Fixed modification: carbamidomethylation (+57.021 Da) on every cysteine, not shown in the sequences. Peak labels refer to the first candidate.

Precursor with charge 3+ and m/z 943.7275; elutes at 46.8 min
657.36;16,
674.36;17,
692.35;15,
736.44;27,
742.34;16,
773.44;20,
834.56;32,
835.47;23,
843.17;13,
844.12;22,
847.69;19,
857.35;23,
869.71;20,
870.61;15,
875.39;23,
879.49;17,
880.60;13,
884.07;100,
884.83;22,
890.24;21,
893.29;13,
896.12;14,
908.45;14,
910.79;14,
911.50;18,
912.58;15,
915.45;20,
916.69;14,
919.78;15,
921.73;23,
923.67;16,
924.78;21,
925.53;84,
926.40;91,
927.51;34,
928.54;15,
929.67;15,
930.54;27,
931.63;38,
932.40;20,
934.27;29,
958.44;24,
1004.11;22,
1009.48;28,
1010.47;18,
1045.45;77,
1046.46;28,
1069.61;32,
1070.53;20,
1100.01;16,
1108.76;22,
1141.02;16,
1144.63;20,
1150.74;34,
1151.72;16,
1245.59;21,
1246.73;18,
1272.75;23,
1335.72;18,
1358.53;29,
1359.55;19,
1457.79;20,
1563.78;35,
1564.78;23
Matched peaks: y6 (742.34); y7 +D (857.35); y8 +T (958.44); y9 +S (1045.45); y10 +V (1144.63); y11 +T (1245.59); y13^2 +PE (736.44); y16^2 +NCN (930.54); y17^2 +M[+15.9949] (1004.11); y18^2 +M (1069.61); b6 (692.35); b11 (1358.53); b6-18 (674.36); b14-18^2 (834.56); b15-18^2 (884.07); y9 M+1 (1046.46); y11 M+1 (1246.73); b11 M+1 (1359.55)
Sequence: QGYETIMM[+15.9949]NCNPETVSTDYDTSTR [70%] / QGYETIM[+15.9949]MNCNPETVSTDYDTSTR [20%]
The doubt is over which residue is modified.
From protein: Carbamoyl phosphate synthase arginine-specific large chain, chloroplastic (CHLRE_08g358580v5, A0A2K3DGA4)
Precursor neutral mass: 2828.161 Da

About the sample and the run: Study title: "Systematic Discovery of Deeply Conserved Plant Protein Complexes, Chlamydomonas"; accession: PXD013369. Sample origin: Chlamydomonas reinhardtii. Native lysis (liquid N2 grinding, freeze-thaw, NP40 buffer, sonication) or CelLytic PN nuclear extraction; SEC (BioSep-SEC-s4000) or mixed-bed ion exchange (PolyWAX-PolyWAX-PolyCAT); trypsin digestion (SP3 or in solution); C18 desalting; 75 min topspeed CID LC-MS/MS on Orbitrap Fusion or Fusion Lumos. The sample: run type: fraction series; material: whole cells; fraction: 50. Protein cleavage by trypsin. The technique used to fragment the peptides was CID. Fragment masses are of low resolution, good to about 0.5 m/z.